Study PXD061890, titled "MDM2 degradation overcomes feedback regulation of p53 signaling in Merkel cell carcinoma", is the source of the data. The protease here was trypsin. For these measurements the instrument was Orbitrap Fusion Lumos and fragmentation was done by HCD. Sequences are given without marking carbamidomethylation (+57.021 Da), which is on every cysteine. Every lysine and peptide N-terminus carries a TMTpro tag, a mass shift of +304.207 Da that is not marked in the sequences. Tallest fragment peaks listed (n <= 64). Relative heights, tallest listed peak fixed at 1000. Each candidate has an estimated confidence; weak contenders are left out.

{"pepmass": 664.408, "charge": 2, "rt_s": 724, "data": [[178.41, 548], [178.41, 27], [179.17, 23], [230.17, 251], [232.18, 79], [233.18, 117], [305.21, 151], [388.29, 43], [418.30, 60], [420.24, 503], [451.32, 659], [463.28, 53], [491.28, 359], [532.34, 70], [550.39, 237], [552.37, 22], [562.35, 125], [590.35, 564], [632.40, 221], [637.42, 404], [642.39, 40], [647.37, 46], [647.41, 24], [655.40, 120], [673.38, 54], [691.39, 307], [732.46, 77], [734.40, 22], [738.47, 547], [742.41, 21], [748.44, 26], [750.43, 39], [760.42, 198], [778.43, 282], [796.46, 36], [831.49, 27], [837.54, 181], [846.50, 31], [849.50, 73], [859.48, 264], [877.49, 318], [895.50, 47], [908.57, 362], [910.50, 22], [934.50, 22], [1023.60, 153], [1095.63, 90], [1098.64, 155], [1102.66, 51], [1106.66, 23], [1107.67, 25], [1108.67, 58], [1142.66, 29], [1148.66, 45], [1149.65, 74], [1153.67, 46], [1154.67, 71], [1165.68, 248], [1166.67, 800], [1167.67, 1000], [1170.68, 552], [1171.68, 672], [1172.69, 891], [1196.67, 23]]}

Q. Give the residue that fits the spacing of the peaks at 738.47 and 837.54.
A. Difference 99.07, in line with valine (V) (residue mass 99.07).

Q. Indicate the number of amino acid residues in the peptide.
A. Its length is 7 residues.

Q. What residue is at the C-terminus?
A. K, that is, lysine.

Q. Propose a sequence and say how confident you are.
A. DAVTSVK 99%

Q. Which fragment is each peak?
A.
305.21,cleaved tag
420.24,b1
451.32,y1
463.28,a2
491.28,b2
550.39,y2
562.35,a3
590.35,b3
637.42,y3
655.40,parent-H2O++
673.38,b4-H2O
691.39,b4
738.47,y4
750.43,a5
760.42,b5-H2O
778.43,b5
837.54,y5
849.50,a6
859.48,b6-H2O
877.49,b6
908.57,y6